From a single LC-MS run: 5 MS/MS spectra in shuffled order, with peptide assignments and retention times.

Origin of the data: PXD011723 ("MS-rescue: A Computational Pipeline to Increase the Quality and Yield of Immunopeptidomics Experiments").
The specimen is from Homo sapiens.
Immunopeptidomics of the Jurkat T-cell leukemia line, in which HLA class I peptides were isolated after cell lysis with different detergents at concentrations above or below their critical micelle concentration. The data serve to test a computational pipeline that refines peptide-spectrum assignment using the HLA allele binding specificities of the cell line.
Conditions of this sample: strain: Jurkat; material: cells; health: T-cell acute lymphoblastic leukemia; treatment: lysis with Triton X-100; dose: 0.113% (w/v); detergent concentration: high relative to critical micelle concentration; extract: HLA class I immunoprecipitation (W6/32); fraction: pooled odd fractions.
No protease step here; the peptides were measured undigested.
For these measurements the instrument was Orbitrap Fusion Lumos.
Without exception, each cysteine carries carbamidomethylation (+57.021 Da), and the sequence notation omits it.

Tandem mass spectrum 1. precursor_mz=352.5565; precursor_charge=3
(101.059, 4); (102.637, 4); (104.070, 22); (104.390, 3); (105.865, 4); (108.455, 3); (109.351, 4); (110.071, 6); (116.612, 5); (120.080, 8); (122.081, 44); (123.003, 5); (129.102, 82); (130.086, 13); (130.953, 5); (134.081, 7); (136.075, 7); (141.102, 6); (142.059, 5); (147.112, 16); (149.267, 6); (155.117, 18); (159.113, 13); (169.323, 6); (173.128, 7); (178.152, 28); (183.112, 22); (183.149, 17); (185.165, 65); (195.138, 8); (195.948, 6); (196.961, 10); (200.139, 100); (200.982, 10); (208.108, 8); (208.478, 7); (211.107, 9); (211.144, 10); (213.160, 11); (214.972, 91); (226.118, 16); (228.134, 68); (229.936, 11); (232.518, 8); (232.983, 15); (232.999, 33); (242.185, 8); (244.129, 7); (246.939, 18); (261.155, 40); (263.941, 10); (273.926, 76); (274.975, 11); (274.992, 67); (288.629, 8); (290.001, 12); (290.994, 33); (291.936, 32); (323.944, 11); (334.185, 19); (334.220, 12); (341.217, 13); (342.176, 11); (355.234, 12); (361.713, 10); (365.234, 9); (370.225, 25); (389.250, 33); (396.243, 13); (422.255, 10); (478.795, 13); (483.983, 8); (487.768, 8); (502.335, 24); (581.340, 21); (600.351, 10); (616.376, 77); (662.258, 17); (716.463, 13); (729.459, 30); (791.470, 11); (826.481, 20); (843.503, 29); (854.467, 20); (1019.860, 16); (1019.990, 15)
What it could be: {"VININLKNK": "99%"}
Assignments: y1 147.112; y2 261.155; y3 389.250; y4 502.335; y5 616.376; y6 729.459; y6++ 365.234; y7 843.503; y7++ 422.255; y8++ 478.795; b2 213.160; y1-H2O 129.102; y1-NH3 130.086; y2-NH3 244.129; y7-NH3 826.481; a2 185.165; int(INI) 341.217; int(NIN) 342.176
Recorded at 38.8 min

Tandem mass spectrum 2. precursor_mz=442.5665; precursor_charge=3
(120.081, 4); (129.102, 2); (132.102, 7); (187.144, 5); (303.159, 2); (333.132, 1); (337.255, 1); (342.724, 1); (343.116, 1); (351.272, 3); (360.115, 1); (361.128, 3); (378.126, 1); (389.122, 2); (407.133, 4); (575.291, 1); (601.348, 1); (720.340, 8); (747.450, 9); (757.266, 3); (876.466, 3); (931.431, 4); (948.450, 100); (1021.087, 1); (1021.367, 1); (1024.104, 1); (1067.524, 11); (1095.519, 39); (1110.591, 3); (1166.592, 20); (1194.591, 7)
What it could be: {"RYREDLDFVL": "98%"}
Assignments: y1 132.102; b4++ 303.159; b5 720.340; b7 948.450; b8 1095.519; b9 1194.591; b7-NH3 931.431; a8 1067.524; a9 1166.592; imm(F) 120.081
Recorded at 67.7 min

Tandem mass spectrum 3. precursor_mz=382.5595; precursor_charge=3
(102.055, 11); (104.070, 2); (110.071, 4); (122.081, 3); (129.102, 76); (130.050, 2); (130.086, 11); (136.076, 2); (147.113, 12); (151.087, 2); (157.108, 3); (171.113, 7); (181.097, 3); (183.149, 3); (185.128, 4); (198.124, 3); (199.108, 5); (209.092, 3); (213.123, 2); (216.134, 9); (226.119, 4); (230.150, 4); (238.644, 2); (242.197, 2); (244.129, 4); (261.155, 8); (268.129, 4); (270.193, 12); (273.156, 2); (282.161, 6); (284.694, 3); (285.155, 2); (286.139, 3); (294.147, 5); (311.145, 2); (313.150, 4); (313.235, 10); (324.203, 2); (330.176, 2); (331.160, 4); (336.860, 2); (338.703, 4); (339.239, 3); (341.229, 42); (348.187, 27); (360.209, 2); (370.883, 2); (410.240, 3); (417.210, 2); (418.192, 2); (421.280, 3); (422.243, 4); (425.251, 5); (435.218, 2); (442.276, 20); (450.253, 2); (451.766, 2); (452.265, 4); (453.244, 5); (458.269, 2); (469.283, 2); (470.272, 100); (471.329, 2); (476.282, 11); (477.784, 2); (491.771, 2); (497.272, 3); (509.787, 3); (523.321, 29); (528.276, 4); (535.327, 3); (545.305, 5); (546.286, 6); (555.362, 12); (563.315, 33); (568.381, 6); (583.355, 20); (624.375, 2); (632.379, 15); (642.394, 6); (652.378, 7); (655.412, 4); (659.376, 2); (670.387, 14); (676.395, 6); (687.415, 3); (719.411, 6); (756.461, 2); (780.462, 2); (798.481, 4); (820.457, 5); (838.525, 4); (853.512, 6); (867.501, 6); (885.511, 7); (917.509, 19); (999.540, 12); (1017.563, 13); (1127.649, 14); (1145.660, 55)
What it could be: {"RLAELSKSNK": "99%"}
Assignments: y1 147.113; y2 261.155; y3 348.187; y4 476.282; y4++ 238.644; y5 563.315; y5++ 282.161; y6 676.395; y6++ 338.703; b2 270.193; b3 341.229; b4 470.272; b5 583.355; b6 670.387; b7 798.481; b8 885.511; y1-H2O 129.102; y1-NH3 130.086; y2-NH3 244.129; y3-H2O 330.176; y3-NH3 331.160; y4-H2O 458.269; y5-H2O 545.305; y5-NH3 546.286; y5-H2O++ 273.156; y6-NH3 659.376; b3-NH3 324.203; b4-H2O 452.265; b4-NH3 453.244; b6-H2O 652.378; b8-H2O 867.501; b9-NH3++ 491.771; a2 242.197; a3 313.235; a4 442.276; a5 555.362; a6 642.394; precursor 1145.660; int(LA) 185.128; int(SK-H2O) 198.124; int(SK) 216.134; int(SKSN) 417.210; imm(E) 102.055
Further peaks fit a co-eluting peptide: KTPTSPLKM[+15.9949]K, charge 3, m/z 382.89; its peaks: b2 230.150; y2 294.147; y3 422.243; y4 535.327; y5 632.379; y6 719.411; y7 820.457; b8 853.512; y8 917.509
Recorded at 24.7 min

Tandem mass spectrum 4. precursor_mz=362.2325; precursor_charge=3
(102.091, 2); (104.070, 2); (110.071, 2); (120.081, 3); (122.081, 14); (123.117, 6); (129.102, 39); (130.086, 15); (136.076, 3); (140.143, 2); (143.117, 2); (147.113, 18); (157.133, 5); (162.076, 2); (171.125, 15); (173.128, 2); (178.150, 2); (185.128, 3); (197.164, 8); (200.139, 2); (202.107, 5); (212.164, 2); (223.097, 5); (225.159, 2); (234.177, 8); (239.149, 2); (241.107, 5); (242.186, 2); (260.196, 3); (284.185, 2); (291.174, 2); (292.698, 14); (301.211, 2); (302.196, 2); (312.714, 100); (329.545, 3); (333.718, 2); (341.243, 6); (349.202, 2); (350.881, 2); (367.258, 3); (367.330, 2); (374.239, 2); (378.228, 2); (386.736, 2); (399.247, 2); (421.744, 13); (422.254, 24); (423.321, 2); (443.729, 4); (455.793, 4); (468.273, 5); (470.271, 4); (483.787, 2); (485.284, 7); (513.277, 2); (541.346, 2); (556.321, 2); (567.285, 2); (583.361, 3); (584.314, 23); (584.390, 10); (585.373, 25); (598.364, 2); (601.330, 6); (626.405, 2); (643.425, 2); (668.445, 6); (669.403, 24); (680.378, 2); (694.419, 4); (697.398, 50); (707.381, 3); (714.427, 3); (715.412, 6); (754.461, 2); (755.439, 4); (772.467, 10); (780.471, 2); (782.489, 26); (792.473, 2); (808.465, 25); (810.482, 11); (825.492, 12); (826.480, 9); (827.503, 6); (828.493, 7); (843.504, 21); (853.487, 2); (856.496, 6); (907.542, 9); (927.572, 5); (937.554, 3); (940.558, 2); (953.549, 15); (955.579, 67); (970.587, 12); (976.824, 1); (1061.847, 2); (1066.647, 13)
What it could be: {"KLAERLNIK": "99%"}
Assignments: y1 147.113; y2 260.196; y3 374.239; y5 643.425; y6 772.467; y6++ 386.736; y7 843.504; y7++ 422.254; b2 242.186; b5 598.364; b7 825.492; y1-H2O 129.102; y1-NH3 130.086; y6-H2O 754.461; y6-NH3 755.439; y7-NH3 826.480; b2-NH3 225.159; b5-NH3++ 291.174; b6-NH3 694.419; b7-NH3 808.465
Recorded at 31.9 min

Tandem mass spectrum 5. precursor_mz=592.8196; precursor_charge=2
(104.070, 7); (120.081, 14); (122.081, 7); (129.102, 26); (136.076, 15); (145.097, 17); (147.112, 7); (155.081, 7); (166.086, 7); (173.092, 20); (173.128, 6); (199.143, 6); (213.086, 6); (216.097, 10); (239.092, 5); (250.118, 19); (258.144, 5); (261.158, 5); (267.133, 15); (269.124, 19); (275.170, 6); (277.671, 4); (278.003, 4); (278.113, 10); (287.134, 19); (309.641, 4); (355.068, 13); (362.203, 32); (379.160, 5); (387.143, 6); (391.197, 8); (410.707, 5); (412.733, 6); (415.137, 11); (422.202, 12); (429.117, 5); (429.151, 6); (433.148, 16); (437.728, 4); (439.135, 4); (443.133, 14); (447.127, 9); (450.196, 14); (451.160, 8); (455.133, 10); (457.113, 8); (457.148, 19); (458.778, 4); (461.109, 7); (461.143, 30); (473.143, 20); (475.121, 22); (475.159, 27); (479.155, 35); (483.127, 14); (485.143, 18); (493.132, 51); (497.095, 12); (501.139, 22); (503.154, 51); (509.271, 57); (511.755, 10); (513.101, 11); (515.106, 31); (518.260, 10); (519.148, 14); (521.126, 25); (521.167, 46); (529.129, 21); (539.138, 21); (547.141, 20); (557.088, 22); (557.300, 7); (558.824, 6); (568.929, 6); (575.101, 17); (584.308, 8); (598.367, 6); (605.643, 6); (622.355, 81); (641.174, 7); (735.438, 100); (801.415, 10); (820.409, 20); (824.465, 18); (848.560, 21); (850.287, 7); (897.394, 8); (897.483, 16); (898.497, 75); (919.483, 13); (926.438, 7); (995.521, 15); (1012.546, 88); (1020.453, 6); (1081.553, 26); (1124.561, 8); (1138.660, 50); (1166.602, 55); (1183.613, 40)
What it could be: {"ATNYLIFSQK": "99%"}
Assignments: y1 147.112; y2 275.170; y3 362.203; y4 509.271; y5 622.355; y6 735.438; y7 898.497; y8 1012.546; y9++ 557.300; b2 173.092; b3 287.134; b4 450.196; y1-H2O 129.102; y2-NH3 258.144; y8-NH3 995.521; b2-H2O 155.081; b3-H2O 269.124; a2 145.097; a4 422.202; precursor-NH3++ 584.308; int(TNY) 379.160; int(NYL) 391.197; imm(F) 120.081; imm(Y) 136.076
Recorded at 62.9 min